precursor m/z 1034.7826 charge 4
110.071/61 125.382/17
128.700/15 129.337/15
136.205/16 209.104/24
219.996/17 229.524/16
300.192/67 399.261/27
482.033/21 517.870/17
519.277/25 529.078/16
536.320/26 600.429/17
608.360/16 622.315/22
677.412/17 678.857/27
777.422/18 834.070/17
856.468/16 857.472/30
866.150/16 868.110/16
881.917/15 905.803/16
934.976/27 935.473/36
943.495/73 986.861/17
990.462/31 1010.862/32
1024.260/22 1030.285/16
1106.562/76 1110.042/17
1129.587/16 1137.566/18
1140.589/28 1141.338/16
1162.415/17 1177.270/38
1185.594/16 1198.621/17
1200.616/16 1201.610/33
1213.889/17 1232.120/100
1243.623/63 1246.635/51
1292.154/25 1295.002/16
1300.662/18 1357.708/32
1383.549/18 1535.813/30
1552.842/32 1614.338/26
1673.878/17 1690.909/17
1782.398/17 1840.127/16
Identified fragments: 110.071 Imm-H | 209.104 int(HA) | 300.192 b3 | 399.261 b4 | 536.320 b5 | 622.315 y10(2+) | 678.857 y11(2+) | 856.468 y7 | 857.472 y7 isotope | 943.495 y8 | 1030.285 precursor-NH3(4+) | 1106.562 y9 | 1140.589 b23-NH3(2+) | 1200.616 y34(3+) | 1232.120 y22(2+) | 1243.623 y10 | 1292.154 b26(2+) | 1300.662 y23(2+) | 1535.813 b16 | 1552.842 y13
Putative peptide: SVLVHAGSQGQSSALLHPSPTNQQASPVIHYSPTNQQLR isolated at M+1
Confidence in the match: strong, 90%
Could also be: -
Share of listed intensity explained: 46%
Protein match: Nuclear factor of activated T-cells, cytoplasmic 2 (NFATC2, Q13469)
Taxon: Homo sapiens
Residues whose order the peaks leave open: S1-L3, A6-L16, P18-S26, P27-V28, P33-R39

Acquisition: Sample species: Homo sapiens. Sample conditions: clinical group: histologically normal; time: adult; material: natural killer cells; extract: SDS-PAGE gel protein fractionation; method: gel fractionation, LTQ Orbitrap Elite; fraction: 13. Digestion enzyme: trypsin. Note that fragmentation was by HCD.